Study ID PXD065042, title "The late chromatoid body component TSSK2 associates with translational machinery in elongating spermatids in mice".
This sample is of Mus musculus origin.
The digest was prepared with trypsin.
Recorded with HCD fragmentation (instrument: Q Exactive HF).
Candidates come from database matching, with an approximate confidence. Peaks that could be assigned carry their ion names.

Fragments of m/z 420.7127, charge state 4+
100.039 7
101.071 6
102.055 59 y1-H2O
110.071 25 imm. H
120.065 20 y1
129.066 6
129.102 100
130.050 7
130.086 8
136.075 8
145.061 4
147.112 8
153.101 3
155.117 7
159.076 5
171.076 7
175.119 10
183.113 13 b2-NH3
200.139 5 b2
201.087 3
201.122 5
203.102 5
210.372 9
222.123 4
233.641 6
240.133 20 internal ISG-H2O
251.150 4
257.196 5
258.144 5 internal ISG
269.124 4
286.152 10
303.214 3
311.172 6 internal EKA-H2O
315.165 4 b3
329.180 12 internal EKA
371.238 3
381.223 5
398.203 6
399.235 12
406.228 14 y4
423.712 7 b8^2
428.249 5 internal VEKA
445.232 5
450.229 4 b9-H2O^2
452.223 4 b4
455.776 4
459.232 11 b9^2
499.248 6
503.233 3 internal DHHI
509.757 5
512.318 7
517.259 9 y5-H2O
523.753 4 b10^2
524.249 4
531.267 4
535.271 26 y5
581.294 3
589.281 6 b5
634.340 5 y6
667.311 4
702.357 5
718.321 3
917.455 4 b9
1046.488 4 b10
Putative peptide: AKDHHISGAEVEKAST
Certainty: firm
Modifications: none | Calculated monoisotopic mass: 1678.8275 Da | Precursor error: -3.4 ppm | Share of listed intensity explained: 46% | Bonds covered: 10 of 15 | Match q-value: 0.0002 | Observed mass: 1678.822 Da | Order not fixed by the main ion series: A1-K2, I6-G8, K13-S15